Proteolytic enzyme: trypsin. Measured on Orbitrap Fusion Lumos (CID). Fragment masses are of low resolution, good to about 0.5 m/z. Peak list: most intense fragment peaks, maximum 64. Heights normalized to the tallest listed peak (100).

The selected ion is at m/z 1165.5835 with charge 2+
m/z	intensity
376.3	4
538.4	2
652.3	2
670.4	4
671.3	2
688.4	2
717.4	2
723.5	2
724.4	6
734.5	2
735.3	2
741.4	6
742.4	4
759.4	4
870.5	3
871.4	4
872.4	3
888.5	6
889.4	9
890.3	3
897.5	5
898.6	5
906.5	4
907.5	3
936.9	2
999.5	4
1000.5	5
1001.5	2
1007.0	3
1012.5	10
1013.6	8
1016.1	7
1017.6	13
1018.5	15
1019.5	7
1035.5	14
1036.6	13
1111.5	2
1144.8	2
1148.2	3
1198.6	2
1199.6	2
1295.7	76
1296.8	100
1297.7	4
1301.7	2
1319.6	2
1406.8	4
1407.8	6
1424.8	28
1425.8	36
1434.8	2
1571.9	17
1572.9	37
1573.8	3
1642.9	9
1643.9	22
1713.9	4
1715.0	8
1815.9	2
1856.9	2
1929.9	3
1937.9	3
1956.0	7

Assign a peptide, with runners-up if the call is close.
NSVTGGTAAFEPSVDYC[+57.0215]VVK[+229.1629] [0.99]

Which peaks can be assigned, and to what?
| m/z | ion |
|---|---|
| 1295.7 | y9 |
| 1424.8 | y10 |
| 1571.9 | y11 |
| 1018.5 | b11-NH3 |
| 1035.5 | b11 |
| 1017.6 | b11-H2O |
| 1012.5 | y6 |
| 889.4 | b10-NH3 |
| 1642.9 | y12 |
| 1019.5 | b11-NH3 13C |
| 1407.8 | y10-NH3 |
| 741.4 | b9-H2O |
| 888.5 | b10-H2O |
| 897.5 | y5 |
| 1406.8 | y10-H2O |
| 1713.9 | y13 |
| 906.5 | b10 |
| 759.4 | b9 |
| 670.4 | b8-H2O |
| 376.3 | y1 |
| 907.5 | b10 13C |
| 1937.9 | b19-NH3 |
| 890.3 | b10-NH3 13C |
| 734.5 | y4 |
| 1198.6 | y8 |
| 1111.5 | y7 |
| 688.4 | b8 |
| 717.4 | y4-NH3 |
| 1199.6 | y8 13C |
| 1301.7 | b14-NH3 |

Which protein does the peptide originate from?
Multifunctional protein CAD (CAD, P27708), residues 720 to 739.

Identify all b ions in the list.
b8, b9, b10 and b11.

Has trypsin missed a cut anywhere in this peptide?
Count: 0.